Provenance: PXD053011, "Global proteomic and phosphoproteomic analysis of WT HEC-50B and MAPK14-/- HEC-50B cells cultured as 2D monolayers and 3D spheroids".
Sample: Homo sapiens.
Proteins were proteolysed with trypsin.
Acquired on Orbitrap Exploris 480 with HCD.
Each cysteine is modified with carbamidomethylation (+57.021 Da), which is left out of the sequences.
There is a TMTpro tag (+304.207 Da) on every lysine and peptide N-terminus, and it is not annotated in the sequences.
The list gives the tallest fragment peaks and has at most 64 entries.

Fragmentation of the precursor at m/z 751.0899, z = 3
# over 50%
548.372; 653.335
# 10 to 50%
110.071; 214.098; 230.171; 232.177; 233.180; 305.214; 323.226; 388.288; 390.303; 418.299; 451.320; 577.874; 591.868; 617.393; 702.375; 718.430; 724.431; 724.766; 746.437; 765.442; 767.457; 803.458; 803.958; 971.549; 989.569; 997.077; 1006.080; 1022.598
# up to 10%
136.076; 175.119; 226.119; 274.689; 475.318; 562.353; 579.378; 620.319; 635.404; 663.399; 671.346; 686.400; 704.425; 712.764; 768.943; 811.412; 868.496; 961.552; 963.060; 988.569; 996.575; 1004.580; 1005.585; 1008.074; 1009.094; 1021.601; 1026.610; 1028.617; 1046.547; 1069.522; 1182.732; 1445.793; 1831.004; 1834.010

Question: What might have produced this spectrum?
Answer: IGSTSKPQES(+79.97)PK
ID confidence: very strong

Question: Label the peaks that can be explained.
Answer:
int(PQ): 226.119
y2++: 274.689
whole tag: 305.214
a1: 390.303
b1: 418.299
y1: 451.320
b2: 475.318
y2: 548.372
b3: 562.353
b6++: 591.868
y3-H3PO4: 617.393
a4: 635.404
b4: 663.399
b8++: 704.425
p-H3PO4+++: 718.430
y4-H3PO4: 746.437
b9++: 768.943
b10-H3PO4++: 803.458
b10-H3PO4++ iso1: 803.958
y11-H3PO4++: 868.496
y6-H3PO4: 971.549
y6: 1069.522
b6: 1182.732

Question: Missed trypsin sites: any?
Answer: The peptide contains none.

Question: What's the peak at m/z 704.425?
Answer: m/z 704.425: b8++, the first 8 residues (IGSTSKPQ), charge 2+.

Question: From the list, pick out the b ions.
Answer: b1, b2, b3, b4, b6, b8 and b9.

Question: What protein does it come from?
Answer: DNA repair protein XRCC1 (XRCC1, P18887), residues 232 to 243.